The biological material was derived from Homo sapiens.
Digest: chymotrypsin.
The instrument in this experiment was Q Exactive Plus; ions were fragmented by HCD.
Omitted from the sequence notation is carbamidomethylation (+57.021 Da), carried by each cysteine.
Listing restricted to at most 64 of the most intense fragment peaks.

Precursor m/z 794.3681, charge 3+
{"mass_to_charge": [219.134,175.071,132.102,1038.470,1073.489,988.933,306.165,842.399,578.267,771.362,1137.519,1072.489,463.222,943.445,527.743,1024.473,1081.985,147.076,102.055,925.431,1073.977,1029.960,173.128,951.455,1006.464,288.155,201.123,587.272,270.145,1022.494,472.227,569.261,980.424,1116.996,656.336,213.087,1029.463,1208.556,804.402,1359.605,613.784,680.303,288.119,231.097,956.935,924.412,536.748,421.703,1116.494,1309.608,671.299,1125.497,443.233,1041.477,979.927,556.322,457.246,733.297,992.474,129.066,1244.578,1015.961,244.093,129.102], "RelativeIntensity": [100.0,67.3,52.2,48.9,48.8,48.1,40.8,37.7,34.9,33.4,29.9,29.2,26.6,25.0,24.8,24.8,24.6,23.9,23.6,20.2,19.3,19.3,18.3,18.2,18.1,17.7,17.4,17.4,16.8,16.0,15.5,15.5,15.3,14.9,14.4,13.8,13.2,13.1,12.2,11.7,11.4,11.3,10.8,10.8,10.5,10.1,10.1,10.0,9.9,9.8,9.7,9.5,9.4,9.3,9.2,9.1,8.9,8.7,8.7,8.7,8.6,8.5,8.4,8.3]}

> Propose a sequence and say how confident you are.
QRELEDATETADAM(ox)NREVSSL, probability 98%

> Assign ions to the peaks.
102.055: imm. E
132.102: y1
147.076: int(SS-CO)
175.071: int(SS)
201.123: y2-H2O
213.087: int(TE-H2O)
219.134: y2
231.097: int(TE)
288.119: int(DAT)
288.155: y3-H2O
306.165: y3
421.703: b7++
463.222: b8-H2O++
472.227: b8++
527.743: b9-H2O++
536.748: b9++
569.261: y10++
578.267: b10-H2O++
587.272: b10++
613.784: b11-H2O++
656.336: b5
671.299: b12-H2O++
680.303: b12++
771.362: b6
842.399: b7
924.412: b16++
925.431: b8-H2O
943.445: b8
951.455: y8
979.927: b17-H2O++
980.424: b17-NH3++
988.933: b17++
1022.494: y9
1029.463: b18-H2O++
1029.960: b18-NH3++
1038.470: b18++
1072.489: b9
1081.985: b19++
1116.494: b20-H2O++
1116.996: b20-NH3++
1125.497: b20++
1137.519: y10
1208.556: y11
1244.578: b11
1309.608: y12
1359.605: b12

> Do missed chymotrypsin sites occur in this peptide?
Missed sites: 1, after L4.